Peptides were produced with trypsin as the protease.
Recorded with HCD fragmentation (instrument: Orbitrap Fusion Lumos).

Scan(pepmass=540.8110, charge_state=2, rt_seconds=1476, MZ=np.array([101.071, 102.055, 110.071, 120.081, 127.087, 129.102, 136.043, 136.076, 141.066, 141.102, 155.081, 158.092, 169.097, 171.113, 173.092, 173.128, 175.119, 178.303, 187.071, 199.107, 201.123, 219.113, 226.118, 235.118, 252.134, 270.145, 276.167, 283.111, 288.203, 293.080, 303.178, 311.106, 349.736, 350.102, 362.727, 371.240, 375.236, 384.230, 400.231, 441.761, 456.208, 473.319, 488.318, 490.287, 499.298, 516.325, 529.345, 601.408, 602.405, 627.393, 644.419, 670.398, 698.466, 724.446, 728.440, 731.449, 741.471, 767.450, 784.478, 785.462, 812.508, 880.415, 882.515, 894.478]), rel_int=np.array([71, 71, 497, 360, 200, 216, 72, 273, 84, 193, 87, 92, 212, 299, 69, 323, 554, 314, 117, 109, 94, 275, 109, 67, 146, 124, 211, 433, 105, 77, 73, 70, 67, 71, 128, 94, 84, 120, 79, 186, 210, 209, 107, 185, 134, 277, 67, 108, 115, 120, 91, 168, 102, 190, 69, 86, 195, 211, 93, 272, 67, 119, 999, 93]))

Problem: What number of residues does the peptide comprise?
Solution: 11 amino acid residues.

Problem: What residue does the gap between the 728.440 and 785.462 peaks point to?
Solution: The interval measures 57.022 and matches glycine (G), residue mass 57.021.

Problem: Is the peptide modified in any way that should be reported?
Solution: No modifications to list.

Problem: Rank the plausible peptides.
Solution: {"TPPGAQLIGAR": 0.99}

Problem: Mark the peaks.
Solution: 175.12 y1 | 303.18 y3 | 529.35 y5 | 728.44 y7 | 785.46 y8 | 882.52 y9 | 441.76 y9(2+) | 490.29 y10(2+) | 199.11 b2 | 158.09 y1-17 | 171.11 a2 | 226.12 internal PGA | 252.13 internal PPG | 101.07 Imm-Q

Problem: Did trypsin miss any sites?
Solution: It has none.

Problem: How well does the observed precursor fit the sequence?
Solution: Computed m/z 540.8116, giving -1.2 ppm error.

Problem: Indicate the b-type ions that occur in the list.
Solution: b2.

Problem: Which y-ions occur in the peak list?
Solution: y1, y3, y5, y7, y8, y9 and y10.